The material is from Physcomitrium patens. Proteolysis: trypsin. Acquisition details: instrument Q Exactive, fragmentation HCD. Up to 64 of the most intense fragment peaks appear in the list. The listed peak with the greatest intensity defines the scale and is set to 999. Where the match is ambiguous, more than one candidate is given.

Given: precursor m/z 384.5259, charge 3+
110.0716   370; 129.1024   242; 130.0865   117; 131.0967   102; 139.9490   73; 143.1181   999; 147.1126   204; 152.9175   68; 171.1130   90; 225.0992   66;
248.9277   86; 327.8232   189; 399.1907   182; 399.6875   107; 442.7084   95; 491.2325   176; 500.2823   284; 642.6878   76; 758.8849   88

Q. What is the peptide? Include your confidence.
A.
1. GIPSHC(cam)PAGQK (firm, 99%)

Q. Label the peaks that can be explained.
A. imm H at 110.0716 | y1-H2O+ at 129.1024 | y1-NH3+ at 130.0865 | a2+ at 143.1181 | y1+ at 147.1126 | b2+ at 171.1130 | internal SH at 225.0992 | y9+++ at 327.8232 | y7++ at 399.1907 | y8++ at 442.7084 | y9++ at 491.2325 | y5+ at 500.2823